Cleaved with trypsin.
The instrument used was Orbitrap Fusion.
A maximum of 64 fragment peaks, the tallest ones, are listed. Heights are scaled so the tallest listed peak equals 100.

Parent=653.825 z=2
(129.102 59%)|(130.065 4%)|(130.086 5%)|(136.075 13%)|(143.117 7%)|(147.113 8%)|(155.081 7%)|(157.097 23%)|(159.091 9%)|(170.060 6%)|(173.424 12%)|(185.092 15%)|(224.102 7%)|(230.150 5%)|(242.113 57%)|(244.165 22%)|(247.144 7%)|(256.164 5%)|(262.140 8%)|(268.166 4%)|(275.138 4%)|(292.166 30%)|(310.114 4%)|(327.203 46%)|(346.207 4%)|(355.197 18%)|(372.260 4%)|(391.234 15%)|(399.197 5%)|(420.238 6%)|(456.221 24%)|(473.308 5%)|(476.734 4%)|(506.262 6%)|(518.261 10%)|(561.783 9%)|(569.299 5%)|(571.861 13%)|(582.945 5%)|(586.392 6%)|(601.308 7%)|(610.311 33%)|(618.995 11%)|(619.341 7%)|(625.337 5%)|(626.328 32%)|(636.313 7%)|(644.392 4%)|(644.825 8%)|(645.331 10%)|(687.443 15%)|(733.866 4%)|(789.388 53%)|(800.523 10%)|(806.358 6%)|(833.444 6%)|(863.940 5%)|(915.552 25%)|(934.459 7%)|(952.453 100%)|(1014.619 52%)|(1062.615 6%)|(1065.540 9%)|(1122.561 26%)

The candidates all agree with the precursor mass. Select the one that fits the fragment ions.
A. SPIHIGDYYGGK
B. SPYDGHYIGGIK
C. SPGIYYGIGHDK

C; SPGIYYGIGHDK. Match counts for b and y ions: 5 for A, 5 for B and 17 for C.

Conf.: 99%
Fragment matches: y1-18 129.102, y1-17 130.086, imm. Y 136.075, y1 147.113, internal PG 155.081, a2 157.097, b2 185.092, b3-18 224.102, b3 242.113, y2 262.140, internal PGI 268.166, internal GHD 310.114, a4 327.203, b4 355.197, y3 399.197, y4 456.221, y8(2+) 476.734, b5 518.261, y10(2+) 561.783, y5 569.299, y11-18(2+) 601.308, y11(2+) 610.311, y6 626.328, precursor-18(2+) 644.825, precursor-18(2+) M+1 645.331, y7 789.388, y8 952.453, y9 1065.540, y10 1122.561